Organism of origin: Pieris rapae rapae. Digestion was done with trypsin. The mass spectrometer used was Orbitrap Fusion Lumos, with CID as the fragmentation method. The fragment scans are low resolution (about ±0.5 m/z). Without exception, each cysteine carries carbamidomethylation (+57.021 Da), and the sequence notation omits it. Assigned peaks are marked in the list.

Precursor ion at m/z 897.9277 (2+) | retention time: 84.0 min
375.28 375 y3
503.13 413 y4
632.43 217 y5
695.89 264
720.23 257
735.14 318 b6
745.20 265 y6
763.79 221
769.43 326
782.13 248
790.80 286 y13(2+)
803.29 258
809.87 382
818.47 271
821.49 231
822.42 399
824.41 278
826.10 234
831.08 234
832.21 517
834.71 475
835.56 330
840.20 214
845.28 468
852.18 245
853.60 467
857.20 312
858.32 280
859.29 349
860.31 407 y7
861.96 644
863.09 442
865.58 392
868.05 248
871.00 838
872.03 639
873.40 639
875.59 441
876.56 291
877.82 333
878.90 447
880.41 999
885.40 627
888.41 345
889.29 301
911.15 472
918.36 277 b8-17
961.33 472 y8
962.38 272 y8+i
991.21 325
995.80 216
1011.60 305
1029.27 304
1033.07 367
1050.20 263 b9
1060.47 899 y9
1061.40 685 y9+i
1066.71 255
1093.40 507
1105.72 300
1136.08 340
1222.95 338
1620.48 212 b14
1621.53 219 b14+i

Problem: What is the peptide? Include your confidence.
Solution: NTYNEIVTDLEQAER
Match confidence: 99%
Also possible: n/a

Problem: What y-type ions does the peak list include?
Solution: y3, y4, y5, y6, y7, y8, y9 and y13.

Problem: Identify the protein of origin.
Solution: Proline dehydrogenase (PIBRA_LOCUS5000, A0A9P0X9P0, Pieris brassicae), residues 388 to 402 (not unique: other genes encoding it, 1).

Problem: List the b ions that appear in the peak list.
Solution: b6, b9 and b14.

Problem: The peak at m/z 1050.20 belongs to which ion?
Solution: That peak, m/z 1050.20, is b9: the first 9 residues (NTYNEIVTD), charge 1+.